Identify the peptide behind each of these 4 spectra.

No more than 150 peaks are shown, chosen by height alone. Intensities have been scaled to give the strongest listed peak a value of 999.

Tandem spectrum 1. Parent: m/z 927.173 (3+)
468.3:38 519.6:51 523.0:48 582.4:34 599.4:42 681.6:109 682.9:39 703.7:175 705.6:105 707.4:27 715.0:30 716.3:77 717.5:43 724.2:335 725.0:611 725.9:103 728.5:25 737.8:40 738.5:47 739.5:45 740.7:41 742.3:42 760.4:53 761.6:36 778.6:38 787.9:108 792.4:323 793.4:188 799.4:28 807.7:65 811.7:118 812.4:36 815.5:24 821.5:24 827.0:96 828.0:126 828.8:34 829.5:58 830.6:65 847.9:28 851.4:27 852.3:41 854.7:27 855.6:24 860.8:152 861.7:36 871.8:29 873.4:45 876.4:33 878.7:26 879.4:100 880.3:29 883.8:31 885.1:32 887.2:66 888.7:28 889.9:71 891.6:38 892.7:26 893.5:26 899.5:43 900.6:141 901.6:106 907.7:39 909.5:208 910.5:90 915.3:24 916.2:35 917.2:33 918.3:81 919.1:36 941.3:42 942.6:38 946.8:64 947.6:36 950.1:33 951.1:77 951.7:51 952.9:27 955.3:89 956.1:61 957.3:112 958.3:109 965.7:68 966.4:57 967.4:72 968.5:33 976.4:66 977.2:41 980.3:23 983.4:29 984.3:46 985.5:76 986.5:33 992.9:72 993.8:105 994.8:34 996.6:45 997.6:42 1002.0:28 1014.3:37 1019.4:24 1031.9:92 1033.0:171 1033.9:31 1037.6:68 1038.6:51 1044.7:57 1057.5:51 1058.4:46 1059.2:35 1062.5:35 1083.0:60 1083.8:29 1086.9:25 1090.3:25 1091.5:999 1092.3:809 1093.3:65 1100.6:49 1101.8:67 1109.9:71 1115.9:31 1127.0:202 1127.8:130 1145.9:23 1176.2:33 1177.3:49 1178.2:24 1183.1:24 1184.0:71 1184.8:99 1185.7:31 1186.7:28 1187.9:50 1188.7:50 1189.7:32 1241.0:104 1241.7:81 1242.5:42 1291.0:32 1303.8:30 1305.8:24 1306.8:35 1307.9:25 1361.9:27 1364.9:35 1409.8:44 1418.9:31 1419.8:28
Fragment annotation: 716.3 = y6, 829.5 = y7 +L, 900.6 = y8 +A, 1037.6 = y9 +H, 681.6 = y12++ +PNI, 957.3 = y17++, 1091.5 = y20++ +PVA, 1127.0 = y21++ +A, 1241.0 = y23++ +NN, 860.8 = y24+++ +V, 1418.9 = b14, 1033.0 = b20++, 717.5 = y6 isotope, 1038.6 = y9 isotope, 1419.8 = b14 isotope
Call: LSVNNAPVAGRPELPNIHALGLELER (probable, 90%)
Theoretical neutral mass: 2778.5141 Da
Order not shown by the fragments: L1-S2, P7-A9, G10-L14, P15-I17, G21-R26

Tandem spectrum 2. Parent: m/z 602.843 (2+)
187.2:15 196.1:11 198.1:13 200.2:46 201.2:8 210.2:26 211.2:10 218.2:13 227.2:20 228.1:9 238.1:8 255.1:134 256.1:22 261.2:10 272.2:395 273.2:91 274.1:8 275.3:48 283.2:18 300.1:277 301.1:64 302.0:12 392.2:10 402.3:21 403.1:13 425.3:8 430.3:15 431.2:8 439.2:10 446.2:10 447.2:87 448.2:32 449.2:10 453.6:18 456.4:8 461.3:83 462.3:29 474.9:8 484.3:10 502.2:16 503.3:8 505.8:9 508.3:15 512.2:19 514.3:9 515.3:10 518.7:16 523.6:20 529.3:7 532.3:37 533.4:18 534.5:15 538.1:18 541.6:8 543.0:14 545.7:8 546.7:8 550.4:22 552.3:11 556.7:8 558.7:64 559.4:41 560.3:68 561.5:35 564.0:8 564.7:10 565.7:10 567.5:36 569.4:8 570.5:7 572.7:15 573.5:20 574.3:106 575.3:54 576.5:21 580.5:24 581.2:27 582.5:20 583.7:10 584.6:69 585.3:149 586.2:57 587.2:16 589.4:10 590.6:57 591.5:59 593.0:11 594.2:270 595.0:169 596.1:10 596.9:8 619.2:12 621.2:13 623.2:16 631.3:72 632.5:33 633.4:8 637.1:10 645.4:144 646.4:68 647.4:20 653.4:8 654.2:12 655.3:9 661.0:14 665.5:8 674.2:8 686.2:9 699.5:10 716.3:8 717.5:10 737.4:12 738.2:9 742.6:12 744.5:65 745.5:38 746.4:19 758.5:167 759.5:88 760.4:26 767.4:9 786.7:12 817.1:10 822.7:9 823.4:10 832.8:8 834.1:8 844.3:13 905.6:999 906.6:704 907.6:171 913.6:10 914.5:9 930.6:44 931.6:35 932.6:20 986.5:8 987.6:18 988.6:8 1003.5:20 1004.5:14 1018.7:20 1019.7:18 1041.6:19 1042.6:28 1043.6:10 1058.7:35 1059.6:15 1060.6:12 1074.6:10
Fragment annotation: 275.3 = y3 +GAK, 461.3 = y4 +W, 574.3 = y5 +L, 645.4 = y6 +A, 758.5 = y7 +L, 905.6 = y8 +F, 1018.7 = y9 +I, 300.1 = b2 +WI, 447.2 = b3 +F, 560.3 = b4 +L, 631.3 = b5 +A, 744.5 = b6 +L, 930.6 = b7 +W, 1058.7 = b9 +GA, 200.2 = y2-H2O, 272.2 = a2, 532.3 = a4, 448.2 = b3 isotope, 462.3 = y4 isotope, 632.5 = b5 isotope, 646.4 = y6 isotope, 745.5 = b6 isotope, 759.5 = y7 isotope, 906.6 = y8 isotope, 1059.6 = b9 isotope
Call: WIFLALWGAK (secure, 99%)
Theoretical neutral mass: 1203.6805 Da
Order not shown by the fragments: G8-A9

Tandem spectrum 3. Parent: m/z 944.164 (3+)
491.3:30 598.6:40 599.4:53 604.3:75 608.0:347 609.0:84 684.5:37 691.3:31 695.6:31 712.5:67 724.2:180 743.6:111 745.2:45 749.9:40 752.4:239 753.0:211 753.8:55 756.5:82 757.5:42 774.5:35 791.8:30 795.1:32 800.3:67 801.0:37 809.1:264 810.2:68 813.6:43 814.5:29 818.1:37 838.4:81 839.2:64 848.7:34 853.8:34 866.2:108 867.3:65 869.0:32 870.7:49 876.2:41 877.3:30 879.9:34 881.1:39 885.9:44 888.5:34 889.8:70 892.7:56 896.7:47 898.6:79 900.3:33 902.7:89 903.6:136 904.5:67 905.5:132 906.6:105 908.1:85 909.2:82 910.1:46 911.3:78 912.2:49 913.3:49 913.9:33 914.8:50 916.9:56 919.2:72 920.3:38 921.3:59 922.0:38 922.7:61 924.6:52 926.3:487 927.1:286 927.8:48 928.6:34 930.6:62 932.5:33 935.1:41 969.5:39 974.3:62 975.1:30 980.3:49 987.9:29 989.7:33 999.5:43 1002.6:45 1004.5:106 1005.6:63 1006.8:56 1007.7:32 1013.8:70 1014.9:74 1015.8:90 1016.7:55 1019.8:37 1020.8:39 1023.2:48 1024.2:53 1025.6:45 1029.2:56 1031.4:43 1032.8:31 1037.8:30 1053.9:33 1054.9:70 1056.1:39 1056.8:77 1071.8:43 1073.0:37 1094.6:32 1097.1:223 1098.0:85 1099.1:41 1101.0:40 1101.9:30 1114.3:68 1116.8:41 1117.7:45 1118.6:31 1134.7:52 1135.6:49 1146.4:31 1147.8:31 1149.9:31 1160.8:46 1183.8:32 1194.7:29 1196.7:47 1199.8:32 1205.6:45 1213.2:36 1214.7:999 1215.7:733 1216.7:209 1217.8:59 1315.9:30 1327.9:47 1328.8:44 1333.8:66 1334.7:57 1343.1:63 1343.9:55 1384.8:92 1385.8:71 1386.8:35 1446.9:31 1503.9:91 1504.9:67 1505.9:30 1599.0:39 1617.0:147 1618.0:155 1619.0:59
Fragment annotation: 756.5 = y6, 903.6 = y7 +F, 1004.5 = y8 +T, 1214.7 = y10 +PL, 608.0 = y10++, 1384.8 = y12 +GI, 491.3 = b4, 604.3 = b5 +L, 691.3 = b6 +S, 905.5 = b8 +TL, 1134.7 = b10 +TQ, 1205.6 = b11 +A, 1446.9 = b13 +QL, 724.2 = b13++, 1503.9 = b14 +G, 752.4 = b14++, 1617.0 = b15 +I, 809.1 = b15++, 743.6 = b14-H2O++, 757.5 = y6 isotope, 904.5 = y7 isotope, 1005.6 = y8 isotope, 1215.7 = y10 isotope, 1385.8 = y12 isotope, 1504.9 = b14 isotope, 1618.0 = b15 isotope
Call: YVLDLSTLTQAQLGIPLTFSMEYVK (secure, 99%)
Theoretical neutral mass: 2829.4874 Da
Order not shown by the fragments: Y1-D4, T7-L8, T9-Q10, Q12-L13, P16-L17, S20-K25

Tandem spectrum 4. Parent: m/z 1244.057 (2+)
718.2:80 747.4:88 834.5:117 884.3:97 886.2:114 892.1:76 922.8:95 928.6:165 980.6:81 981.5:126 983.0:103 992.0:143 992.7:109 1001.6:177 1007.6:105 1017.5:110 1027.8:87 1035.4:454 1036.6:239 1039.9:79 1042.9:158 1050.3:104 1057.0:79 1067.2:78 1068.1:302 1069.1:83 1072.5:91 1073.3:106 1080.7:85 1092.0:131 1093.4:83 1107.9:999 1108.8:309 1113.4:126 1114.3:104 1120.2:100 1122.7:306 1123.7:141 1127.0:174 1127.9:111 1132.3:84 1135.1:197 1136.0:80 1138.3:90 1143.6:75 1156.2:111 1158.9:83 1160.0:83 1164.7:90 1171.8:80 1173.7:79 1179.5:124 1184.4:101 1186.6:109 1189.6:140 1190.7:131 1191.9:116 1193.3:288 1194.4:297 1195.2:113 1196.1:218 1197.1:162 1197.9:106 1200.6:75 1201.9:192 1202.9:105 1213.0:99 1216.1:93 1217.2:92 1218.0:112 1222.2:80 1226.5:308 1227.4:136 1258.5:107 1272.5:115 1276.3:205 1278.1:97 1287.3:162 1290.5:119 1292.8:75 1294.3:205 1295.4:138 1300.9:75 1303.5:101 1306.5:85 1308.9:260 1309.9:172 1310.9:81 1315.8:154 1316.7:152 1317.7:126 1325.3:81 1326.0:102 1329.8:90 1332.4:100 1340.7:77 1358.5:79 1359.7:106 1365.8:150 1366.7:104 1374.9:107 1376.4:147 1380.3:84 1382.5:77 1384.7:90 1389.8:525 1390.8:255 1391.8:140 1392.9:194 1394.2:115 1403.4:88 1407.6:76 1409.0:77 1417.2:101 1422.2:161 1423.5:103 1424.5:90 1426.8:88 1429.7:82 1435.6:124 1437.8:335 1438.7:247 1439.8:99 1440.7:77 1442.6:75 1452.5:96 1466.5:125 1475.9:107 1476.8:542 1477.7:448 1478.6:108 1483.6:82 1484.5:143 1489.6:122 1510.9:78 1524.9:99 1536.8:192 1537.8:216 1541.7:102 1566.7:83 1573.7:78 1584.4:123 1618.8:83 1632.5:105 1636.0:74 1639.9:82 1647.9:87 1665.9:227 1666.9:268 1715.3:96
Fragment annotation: 747.4 = y7, 834.5 = y8 +S, 1035.4 = y11 +GGS, 1122.7 = y12 +S, 1437.8 = y15 +EDA, 1536.8 = y16 +V, 1665.9 = y17 +E, 1179.5 = b12, 1365.8 = b14 +DA, 1452.5 = b15 +S, 1566.7 = b17 +GG, 1036.6 = y11 isotope, 1123.7 = y12 isotope, 1366.7 = b14 isotope, 1438.7 = y15 isotope, 1537.8 = y16 isotope, 1666.9 = y17 isotope
Call: AYAEGGSSVEVEDASGGSSSGFLPAR (probable, 90%)
Theoretical neutral mass: 2486.1197 Da
Order not shown by the fragments: A1-V9, D13-A14, S20-R26

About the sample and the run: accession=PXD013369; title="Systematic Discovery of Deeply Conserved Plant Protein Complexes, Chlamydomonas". The sample derives from Chlamydomonas reinhardtii. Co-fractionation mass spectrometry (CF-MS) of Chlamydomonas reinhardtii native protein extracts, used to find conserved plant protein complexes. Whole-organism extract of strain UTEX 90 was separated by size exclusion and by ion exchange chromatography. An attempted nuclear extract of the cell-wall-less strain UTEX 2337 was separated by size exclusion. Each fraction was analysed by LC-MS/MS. Sample conditions: run type: fraction series; strain: UTEX 2337 (cell wall-less); material: whole cells; extract: nuclear extract (CelLytic PN kit); method: size exclusion fractionation (BioSep-SEC-s4000), Orbitrap Fusion; fraction: 34. enzyme=trypsin. Fragment m/z values are accurate only to about 0.5.